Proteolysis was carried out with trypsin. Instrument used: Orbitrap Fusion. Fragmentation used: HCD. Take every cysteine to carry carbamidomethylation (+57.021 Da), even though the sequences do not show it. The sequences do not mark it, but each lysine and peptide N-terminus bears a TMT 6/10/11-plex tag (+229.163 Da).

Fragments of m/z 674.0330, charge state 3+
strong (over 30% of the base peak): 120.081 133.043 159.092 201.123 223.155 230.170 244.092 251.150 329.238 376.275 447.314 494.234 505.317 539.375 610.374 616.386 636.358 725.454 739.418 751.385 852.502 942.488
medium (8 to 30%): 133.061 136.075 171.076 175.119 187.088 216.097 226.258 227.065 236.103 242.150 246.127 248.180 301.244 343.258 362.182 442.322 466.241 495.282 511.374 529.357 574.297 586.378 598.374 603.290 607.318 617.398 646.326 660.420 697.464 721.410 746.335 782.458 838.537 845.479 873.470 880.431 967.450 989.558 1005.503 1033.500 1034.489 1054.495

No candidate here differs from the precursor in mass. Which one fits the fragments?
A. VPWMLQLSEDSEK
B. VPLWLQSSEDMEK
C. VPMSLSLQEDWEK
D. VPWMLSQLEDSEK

B
Matched b and y ions by option: 3 for A, 10 for B, 3 for C and 3 for D.

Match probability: 0.99
What each peak is:
159.092 → W immonium
230.170 → tag ion
301.244 → a1
329.238 → b1
376.275 → y1
505.317 → y2
539.375 → b3
636.358 → y3
697.464 → a4
725.454 → b4
751.385 → y4
838.537 → b5
880.431 → y5
1054.495 → y7